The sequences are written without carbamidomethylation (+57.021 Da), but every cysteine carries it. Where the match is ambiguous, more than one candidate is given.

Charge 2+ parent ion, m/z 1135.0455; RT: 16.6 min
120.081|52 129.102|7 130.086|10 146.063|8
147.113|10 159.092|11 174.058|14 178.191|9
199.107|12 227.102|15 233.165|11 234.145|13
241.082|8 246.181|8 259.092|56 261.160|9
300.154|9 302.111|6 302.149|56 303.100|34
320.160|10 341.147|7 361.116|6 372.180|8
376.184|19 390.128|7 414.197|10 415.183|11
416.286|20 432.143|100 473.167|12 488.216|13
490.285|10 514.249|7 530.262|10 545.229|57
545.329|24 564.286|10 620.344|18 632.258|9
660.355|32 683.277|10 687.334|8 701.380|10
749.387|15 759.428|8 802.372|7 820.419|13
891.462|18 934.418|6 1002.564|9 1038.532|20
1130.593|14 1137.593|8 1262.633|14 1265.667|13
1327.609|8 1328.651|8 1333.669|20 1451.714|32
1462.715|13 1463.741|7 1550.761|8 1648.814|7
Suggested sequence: (+42.01)-MEELSSVGEQVFAAECILSK (very strong)
Elemental formula: C97H157N23O35S2; Matched intensity: 52%; Backbone bonds with an ion: 16 of 19; Observed mass: 2268.076 Da; Order not shown by the fragments: G8-E9, C16-L18
Matched peaks:
| m/z | ion |
|---|---|
| 120.081 | imm(F) |
| 129.102 | y1-H2O |
| 130.086 | y1-NH3 |
| 146.063 | a1 |
| 147.113 | y1 |
| 174.058 | b1 |
| 234.145 | y2 |
| 241.082 | int EE-H2O |
| 259.092 | int EE |
| 303.100 | b2 |
| 361.116 | int AEC |
| 414.197 | int VGEQ |
| 432.143 | b3 |
| 545.229 | b4 |
| 620.344 | y5 |
| 632.258 | b5 |
| 749.387 | y6 |
| 820.419 | y7 |
| 891.462 | y8 |
| 1038.532 | y9 |
| 1137.593 | y10 |
| 1265.667 | y11 |
| 1451.714 | y13 |
| 1550.761 | y14 |

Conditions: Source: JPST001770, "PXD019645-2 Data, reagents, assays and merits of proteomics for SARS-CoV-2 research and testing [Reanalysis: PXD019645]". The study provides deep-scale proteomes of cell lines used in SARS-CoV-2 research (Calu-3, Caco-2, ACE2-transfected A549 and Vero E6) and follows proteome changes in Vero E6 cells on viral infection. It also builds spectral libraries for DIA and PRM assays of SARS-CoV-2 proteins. For digestion, trypsin was used. These spectra were measured on Orbitrap Fusion Lumos.